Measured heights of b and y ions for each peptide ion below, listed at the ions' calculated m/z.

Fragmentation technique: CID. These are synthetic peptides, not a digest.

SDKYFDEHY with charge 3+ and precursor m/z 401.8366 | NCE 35
160.074 = 1 y2^2+
166.084 = 2 b3^2+
182.081 = 33 y1
203.066 = 15 b2
224.595 = 3 y3^2+
282.108 = 14 y4^2+
319.140 = 10 y2
321.150 = 15 b5^2+
331.161 = 7 b3
355.643 = 17 y5^2+
378.664 = 53 b6^2+
437.174 = 5 y6^2+
443.185 = 2 b7^2+
448.183 = 27 y3
494.225 = 15 b4
501.222 = 100 y7^2+
511.714 = 25 b8^2+
558.735 = 92 y8^2+
563.210 = 75 y4
641.293 = 4 b5
710.278 = 5 y5
756.320 = 1 b6
873.341 = 5 y6
885.362 = 1 b7

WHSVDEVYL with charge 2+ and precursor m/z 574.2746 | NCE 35
295.165 = 44 y2
313.140 = 1 b5^2+
324.146 = 1 b2
377.661 = 1 b6^2+
394.234 = 5 y3
411.178 = 1 b3
427.196 = 6 b7^2+
481.235 = 1 y8^2+
508.727 = 100 b8^2+
510.246 = 3 b4
523.276 = 1 y4
625.273 = 3 b5
638.303 = 1 y5
737.372 = 1 y6
754.315 = 7 b6
824.404 = 1 y7
853.384 = 81 b7
961.463 = 1 y8
1016.447 = 25 b8

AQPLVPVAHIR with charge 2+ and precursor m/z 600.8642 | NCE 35
175.119 = 1 y1
200.103 = 6 b2
288.203 = 1 y2
297.156 = 1 b3
298.187 = 1 y5^2+
346.714 = 1 y6^2+
396.248 = 3 y7^2+
410.240 = 5 b4
425.262 = 4 y3
452.790 = 1 y8^2+
457.266 = 1 b9^2+
496.299 = 1 y4
501.316 = 100 y9^2+
509.308 = 24 b5
513.808 = 1 b10^2+
565.346 = 1 y10^2+
595.367 = 1 y5
606.361 = 1 b6
692.420 = 51 y6
705.429 = 1 b7
776.466 = 1 b8
791.489 = 7 y7
904.573 = 1 y8
913.525 = 1 b9
1001.625 = 28 y9
1026.609 = 1 b10

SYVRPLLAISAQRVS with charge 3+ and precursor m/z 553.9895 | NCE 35
181.113 = 1 y3^2+
205.118 = 4 y2
245.143 = 1 y4^2+
251.103 = 1 b2
280.661 = 2 y5^2+
302.166 = 1 b5^2+
324.177 = 13 y6^2+
350.171 = 1 b3
361.219 = 13 y3
380.719 = 11 y7^2+
415.250 = 5 b7^2+
416.238 = 4 y8^2+
450.769 = 24 b8^2+
489.278 = 61 y4
506.272 = 3 b4
507.311 = 79 b9^2+
529.322 = 3 y10^2+
550.827 = 1 b10^2+
560.315 = 26 y5
577.848 = 31 y11^2+
586.345 = 13 b11^2+
603.325 = 1 b5
647.347 = 55 y6
650.375 = 22 b12^2+
655.899 = 1 y12^2+
705.433 = 9 y13^2+
716.409 = 3 b6
728.425 = 46 b13^2+
760.431 = 6 y7
777.959 = 100 b14^2+
829.493 = 7 b7
831.468 = 9 y8
900.530 = 28 b8
944.552 = 1 y9
1013.614 = 8 b9
1057.636 = 1 y10
1100.646 = 1 b10
1171.683 = 1 b11